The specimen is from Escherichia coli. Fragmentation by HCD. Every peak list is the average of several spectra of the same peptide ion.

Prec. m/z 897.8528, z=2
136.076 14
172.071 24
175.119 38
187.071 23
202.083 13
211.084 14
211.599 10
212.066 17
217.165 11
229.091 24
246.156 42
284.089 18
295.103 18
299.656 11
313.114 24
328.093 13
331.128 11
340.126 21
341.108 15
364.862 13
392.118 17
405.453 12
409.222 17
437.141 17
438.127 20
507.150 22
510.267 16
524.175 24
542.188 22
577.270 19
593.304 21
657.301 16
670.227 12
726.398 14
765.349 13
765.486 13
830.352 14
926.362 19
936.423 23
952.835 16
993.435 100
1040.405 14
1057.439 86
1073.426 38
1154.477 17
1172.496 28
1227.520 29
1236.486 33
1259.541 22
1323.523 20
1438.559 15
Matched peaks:
m/z 175.119: y1 +R
m/z 246.156: y2 +A
m/z 409.222: y3 +Y
m/z 510.267: y4 +T
m/z 657.301: y5 +M(ox)
m/z 1057.439: y10
m/z 1236.486: y11 +Y(ox)
m/z 1323.523: y12 +S
m/z 172.071: b2 +GN
m/z 229.091: b3 +G
m/z 593.304: y5-CH4SO
m/z 765.349: y7-CH4SO
m/z 926.362: y8-NH3
m/z 936.423: y9-CH4SO
m/z 993.435: y10-CH4SO
m/z 1040.405: y10-NH3
m/z 1172.496: y11-CH4SO
m/z 1259.541: y12-CH4SO
m/z 211.084: b3-H2O
m/z 212.066: b3-NH3
m/z 340.126: b4-H2O
m/z 341.108: b4-NH3
m/z 542.188: b6-NH3
m/z 187.071: int GE
m/z 202.083: int NS
m/z 313.114: int ENS-H2O
m/z 331.128: int ENS
m/z 136.076: immonium Y
Interpretation: GNGENSY(ox)GGNGDM(ox)TYAR (high, 99%)
Calculated monoisotopic mass: 1793.6911 Da; Share of listed intensity explained: 65%; Bond coverage: 10 of 16; Source protein: Outer membrane porin F (ompF, P02931); Organism: Escherichia coli; Residues whose order the peaks leave open: G1-N2, E4-N5, G8-D12